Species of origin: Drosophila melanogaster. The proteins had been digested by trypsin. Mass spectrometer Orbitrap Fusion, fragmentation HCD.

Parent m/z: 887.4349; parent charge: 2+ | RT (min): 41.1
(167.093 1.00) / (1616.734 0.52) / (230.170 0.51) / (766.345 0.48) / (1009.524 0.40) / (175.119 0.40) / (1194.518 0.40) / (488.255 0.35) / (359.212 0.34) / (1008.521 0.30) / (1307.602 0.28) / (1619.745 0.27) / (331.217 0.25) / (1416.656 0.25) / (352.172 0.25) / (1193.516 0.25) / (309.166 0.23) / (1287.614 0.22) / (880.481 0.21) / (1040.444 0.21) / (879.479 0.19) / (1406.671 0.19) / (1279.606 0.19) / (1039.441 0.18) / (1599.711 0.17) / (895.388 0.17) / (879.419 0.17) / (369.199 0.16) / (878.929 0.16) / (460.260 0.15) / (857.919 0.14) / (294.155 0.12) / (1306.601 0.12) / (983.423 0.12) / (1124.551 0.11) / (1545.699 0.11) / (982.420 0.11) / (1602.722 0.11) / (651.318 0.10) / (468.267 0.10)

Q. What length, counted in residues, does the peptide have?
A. 13 residues.

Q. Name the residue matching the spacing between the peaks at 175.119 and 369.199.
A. The gap comes to 194.080. The residue that fits is histidine (H) with carbamidomethylation, residue mass 194.080.

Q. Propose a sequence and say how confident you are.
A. [TMT6plex]-EEYDESGPGIVH[Carbamidomethyl]R
P(correct): 0.90

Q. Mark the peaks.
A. y1 (175.119) | intact tag (230.170) | VH[Carbamidomethyl] internal (294.155) | a1 (331.217) | y2-NH3 (352.172) | b1 (359.212) | y2 (369.199) | a2 (460.260) | y3 (468.267) | b2 (488.255) | b3 (651.318) | b4 (766.345) | y8 (879.479) | y8 M+1 (880.481) | b5 (895.388) | b6 (982.420) | b6 M+1 (983.423) | y9 (1008.521) | b7 (1039.441) | b7 M+1 (1040.444) | b9 (1193.516) | b10 (1306.601)

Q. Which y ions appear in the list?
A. y1, y2, y3, y8 and y9.

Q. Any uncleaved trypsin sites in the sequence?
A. Missed cleavages: none.

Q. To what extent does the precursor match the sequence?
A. Against the calculated m/z of 887.4339, the error is +1.1 ppm.